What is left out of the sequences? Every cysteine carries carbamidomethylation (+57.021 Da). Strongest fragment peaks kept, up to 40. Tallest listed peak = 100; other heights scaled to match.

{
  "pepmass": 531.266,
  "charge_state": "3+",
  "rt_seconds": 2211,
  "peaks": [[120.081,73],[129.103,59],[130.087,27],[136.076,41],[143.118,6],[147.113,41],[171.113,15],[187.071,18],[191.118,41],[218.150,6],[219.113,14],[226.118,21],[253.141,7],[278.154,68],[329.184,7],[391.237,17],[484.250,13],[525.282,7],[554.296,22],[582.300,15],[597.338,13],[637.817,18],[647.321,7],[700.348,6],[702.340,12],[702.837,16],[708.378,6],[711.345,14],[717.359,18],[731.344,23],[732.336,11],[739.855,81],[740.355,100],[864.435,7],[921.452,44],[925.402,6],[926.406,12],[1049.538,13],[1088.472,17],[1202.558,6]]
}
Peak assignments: 147.113 is y(1) +K, 278.154 is y(2) +M, 391.237 is y(3) +I, 554.296 is y(4) +Y, 717.359 is y(5) +Y, 864.435 is y(6) +F, 921.452 is y(7) +G, 1049.538 is y(8) +K, 525.282 is y(8)^2+, 582.300 is y(9)^2+ +N, 711.345 is y(11)^2+ +EE, 739.855 is y(12)^2+ +G, 171.113 is b(2) +LG, 129.103 is y(1)-H2O, 130.087 is y(1)-NH3, 700.348 is y(5)-NH3, 637.817 is y(10)-H2O^2+, 702.340 is y(11)-H2O^2+, 702.837 is y(11)-NH3^2+, 731.344 is y(12)-NH3^2+, 143.118 is a(2), 187.071 is internal GE, 120.081 is imm. F, 136.076 is imm. Y, 740.355 is y(12)^2+ iso1
Best match: LGEENKGFYYIMK (prob. 99%)
Modifications: none | Calculated monoisotopic mass: 1590.7752 Da | Explained intensity: 80% | Backbone bonds with an ion: 11 of 12 | Protein match: Long-chain specific acyl-CoA dehydrogenase, mitochondrial (ACADL, P28330) | Position in protein: 274-286 | Precursor neutral mass: 1590.776 Da | Order not shown by the fragments: none

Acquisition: The biological source of the sample is Homo sapiens. These are HCD spectra.